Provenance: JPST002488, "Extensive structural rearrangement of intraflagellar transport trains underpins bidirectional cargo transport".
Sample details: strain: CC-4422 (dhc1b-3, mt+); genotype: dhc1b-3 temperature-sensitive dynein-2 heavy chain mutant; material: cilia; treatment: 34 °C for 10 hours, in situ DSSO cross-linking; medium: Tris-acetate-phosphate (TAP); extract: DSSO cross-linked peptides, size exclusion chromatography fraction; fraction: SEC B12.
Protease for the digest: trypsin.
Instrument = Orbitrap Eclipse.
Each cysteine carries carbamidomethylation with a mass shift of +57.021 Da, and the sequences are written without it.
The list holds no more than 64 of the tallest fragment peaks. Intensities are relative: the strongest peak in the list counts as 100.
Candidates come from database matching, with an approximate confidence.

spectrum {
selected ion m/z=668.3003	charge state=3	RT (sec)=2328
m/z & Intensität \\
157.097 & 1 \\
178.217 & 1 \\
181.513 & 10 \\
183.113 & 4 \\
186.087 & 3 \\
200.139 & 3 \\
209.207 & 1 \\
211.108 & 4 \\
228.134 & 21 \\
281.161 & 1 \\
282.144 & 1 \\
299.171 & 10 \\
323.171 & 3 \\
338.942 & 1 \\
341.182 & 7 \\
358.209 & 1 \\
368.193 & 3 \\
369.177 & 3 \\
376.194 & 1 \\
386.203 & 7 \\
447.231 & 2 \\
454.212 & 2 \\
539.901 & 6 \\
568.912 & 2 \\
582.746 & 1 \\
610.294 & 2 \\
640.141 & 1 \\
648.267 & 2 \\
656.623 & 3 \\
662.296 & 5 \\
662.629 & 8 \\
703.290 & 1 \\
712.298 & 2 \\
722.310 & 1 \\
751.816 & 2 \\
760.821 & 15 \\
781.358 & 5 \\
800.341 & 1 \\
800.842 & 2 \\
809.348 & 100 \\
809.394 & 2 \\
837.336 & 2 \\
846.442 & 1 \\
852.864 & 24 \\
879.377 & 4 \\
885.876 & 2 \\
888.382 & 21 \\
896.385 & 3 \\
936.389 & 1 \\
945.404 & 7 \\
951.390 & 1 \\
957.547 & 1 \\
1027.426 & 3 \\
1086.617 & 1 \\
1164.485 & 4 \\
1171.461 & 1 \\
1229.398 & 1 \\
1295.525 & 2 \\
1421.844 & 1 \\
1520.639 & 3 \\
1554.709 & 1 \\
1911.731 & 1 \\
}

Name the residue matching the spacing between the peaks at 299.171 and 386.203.
Delta = 87.032; match: serine (S) (residue mass 87.032).

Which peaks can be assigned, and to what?
376.194: y4
447.231: y5
610.294: y6
781.358: y9
896.385: y10
1027.426: y11
1164.485: y12
582.746: y12 2+
1295.525: y13
648.267: y13 2+
712.298: y14 2+
1520.639: y15
760.821: y15 2+
809.348: y16 2+
852.864: y17 2+
568.912: y17 3+
888.382: y18 2+
945.404: y19 2+
228.134: b2
299.171: b3
386.203: b4
703.290: y14-H2O 2+
751.816: y15-H2O 2+
800.341: y16-H2O 2+
800.842: y16-NH3 2+
879.377: y18-H2O 2+
211.108: b2-NH3
281.161: b3-H2O
282.144: b3-NH3
368.193: b4-H2O
369.177: b4-NH3
200.139: a2
358.209: a4
662.296: p-H2O 3+
662.629: p-NH3 3+
186.087: NA internal
323.171: PPQ internal
454.212: PPQM internal
722.310: PPQMHM internal

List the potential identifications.
LNASPPQMHMDGGGYASGGR
How sure: confident
Alternative assignments: n/a